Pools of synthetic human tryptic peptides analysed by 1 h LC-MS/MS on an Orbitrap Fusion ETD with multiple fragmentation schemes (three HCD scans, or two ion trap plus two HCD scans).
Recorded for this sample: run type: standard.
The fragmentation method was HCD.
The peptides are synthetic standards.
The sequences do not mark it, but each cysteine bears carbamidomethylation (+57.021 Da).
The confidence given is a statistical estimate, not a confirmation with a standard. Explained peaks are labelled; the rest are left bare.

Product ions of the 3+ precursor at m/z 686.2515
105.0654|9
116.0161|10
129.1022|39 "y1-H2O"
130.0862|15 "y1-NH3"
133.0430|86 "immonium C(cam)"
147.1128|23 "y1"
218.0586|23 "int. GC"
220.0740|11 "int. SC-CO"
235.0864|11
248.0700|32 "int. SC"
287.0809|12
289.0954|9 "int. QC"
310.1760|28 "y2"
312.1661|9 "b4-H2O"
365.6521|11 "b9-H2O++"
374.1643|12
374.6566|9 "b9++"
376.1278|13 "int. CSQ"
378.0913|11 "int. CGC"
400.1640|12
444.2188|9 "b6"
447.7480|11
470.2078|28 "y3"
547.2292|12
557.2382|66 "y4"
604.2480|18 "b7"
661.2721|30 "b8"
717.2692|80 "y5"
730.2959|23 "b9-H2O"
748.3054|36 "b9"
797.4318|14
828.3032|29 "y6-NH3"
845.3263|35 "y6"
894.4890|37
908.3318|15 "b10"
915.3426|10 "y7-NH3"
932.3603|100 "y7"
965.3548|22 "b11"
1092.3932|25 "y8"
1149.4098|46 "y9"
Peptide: GGSKGGCGSCGCSQCSCYK
How sure: high, 99%
Mods: only the fixed ones | Mass error: +0.1 ppm | Cleavages seen: 13 of 18 | Neutral mass: 2055.733 Da | Residues the ladder does not order: G1-G6